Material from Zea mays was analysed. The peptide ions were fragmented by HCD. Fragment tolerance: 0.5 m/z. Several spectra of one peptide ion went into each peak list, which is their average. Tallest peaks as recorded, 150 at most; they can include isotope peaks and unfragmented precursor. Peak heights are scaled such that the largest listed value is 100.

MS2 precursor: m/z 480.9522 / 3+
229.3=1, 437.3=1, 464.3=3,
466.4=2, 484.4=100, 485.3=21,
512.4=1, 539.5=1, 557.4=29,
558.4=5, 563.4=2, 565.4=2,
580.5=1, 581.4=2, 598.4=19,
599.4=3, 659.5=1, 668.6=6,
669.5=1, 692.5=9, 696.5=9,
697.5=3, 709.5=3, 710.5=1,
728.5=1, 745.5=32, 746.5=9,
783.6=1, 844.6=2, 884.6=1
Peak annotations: 557.4 is y5, 745.5 is y7, 844.6 is y8, 484.4 is b4, 696.5 is b6, 783.6 is b7, 884.6 is b8, 598.4 is b11^2, 668.6 is a6, 485.3 is b4+i, 558.4 is y5+i, 697.5 is b6+i, 746.5 is y7+i
Suggested sequence: RVIDLVSTPDVVK, secure, 99%
Monoisotopic mass: 1439.8348 Da
Matched intensity: 87%
Cleavages seen: 6 of 12
Residues whose order the peaks leave open: R1-D4, P9-V11, V12-K13